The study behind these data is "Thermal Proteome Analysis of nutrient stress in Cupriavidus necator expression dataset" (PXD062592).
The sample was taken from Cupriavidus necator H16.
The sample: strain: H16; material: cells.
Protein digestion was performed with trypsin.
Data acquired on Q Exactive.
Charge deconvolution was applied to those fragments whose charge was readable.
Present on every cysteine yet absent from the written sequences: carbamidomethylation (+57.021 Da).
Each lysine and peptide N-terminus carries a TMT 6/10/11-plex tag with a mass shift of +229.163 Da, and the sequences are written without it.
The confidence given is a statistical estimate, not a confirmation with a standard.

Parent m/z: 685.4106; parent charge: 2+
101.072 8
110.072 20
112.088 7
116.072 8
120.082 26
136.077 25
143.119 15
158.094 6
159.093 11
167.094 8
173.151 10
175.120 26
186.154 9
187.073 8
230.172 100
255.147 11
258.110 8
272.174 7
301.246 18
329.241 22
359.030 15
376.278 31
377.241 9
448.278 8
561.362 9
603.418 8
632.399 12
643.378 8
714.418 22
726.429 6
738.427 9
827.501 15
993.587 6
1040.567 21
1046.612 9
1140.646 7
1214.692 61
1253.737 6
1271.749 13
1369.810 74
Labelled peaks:
| m/z | ion |
|---|---|
| 175.120 | y1 |
| 272.174 | y2 |
| 738.427 | y7 |
| 993.587 | y10 |
| 377.241 | b1 |
| 448.278 | b2 |
| 561.362 | b3 |
| 632.399 | b4 |
| 158.094 | y1-NH3 |
| 255.147 | y2-NH3 |
| 112.088 | imm(R-NH3) |
| 120.082 | imm(F) |
| 230.172 | cleaved tag |
Possible peptides:
1. FALAPLAANPR, firm, 99%
Modified residues: only the fixed ones; Formula: C61[13C]4H105N16[15N]O15; Error: -1.0 ppm; Residues the ladder does not order: P5-N9